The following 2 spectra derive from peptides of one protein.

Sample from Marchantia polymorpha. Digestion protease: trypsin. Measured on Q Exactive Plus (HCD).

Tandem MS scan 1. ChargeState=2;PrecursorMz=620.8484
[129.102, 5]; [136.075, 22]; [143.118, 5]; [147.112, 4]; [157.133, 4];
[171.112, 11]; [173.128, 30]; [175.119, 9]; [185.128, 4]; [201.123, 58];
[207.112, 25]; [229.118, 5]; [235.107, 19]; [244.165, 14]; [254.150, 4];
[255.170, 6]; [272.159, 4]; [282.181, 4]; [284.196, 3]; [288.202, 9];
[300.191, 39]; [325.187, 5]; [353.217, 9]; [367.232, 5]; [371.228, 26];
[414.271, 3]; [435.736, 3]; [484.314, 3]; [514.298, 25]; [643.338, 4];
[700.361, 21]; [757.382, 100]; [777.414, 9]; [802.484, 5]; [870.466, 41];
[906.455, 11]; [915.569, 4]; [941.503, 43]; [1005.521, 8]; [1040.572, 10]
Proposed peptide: SLVALGGEPEIR
Chance of being right: 99%
Marked peaks: 143.12 is int. VA-CO; 157.13 is int. AL-CO; 171.11 is int. VA; 173.13 is a2; 175.12 is y1; 185.13 is int. AL; 201.12 is b2; 282.18 is b3-H2O; 284.20 is int. LVA; 288.20 is y2; 300.19 is b3; 353.22 is b4-H2O; 371.23 is b4; 435.74 is y8++; 484.31 is b5; 514.30 is y4; 643.34 is y5; 700.36 is y6; 757.38 is y7; 870.47 is y8; 941.50 is y9; 1040.57 is y10
Probably mixed in: AYVESFEGLPK, charge 2, m/z 620.32; its peaks: 147.11 is y1; 235.11 is b2; 244.17 is y2; 414.27 is y4; 777.41 is y7; 906.46 is y8; 1005.52 is y9

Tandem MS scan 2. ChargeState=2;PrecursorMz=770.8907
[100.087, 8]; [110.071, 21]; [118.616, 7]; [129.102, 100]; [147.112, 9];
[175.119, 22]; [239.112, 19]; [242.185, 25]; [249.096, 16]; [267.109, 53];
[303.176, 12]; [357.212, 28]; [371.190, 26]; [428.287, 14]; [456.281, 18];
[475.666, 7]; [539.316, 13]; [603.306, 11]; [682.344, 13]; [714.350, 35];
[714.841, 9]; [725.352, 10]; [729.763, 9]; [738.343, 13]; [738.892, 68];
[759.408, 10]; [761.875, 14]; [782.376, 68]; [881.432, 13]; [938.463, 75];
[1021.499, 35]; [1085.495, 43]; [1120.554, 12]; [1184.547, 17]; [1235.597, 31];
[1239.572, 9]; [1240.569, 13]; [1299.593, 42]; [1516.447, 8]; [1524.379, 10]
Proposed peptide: LKDVM[Oxidation]GVGTSYQAR
Chance of being right: 99%
Marked peaks: 175.12 is y1; 242.19 is b2; 357.21 is b3; 428.29 is a4; 456.28 is b4; 539.32 is b5-CH4SO; 603.31 is b5; 682.34 is y13-CH4SO++; 714.35 is y13++; 725.35 is y6; 738.89 is p-CH4SO++; 759.41 is b7; 761.88 is p-H2O++; 782.38 is y7; 881.43 is y8; 938.46 is y9; 1021.50 is y10-CH4SO; 1085.50 is y10; 1235.60 is y12-CH4SO; 1299.59 is y12

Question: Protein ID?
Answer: ribose-5-phosphate isomerase (AXG93_4332s1150, A0A176W2D7).

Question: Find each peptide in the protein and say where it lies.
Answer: LKDVMGVGTSYQAR (146-159), SLVALGGEPEIR (249-260).

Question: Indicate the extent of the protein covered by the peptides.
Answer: 7% of the protein: 26 of 352 residues.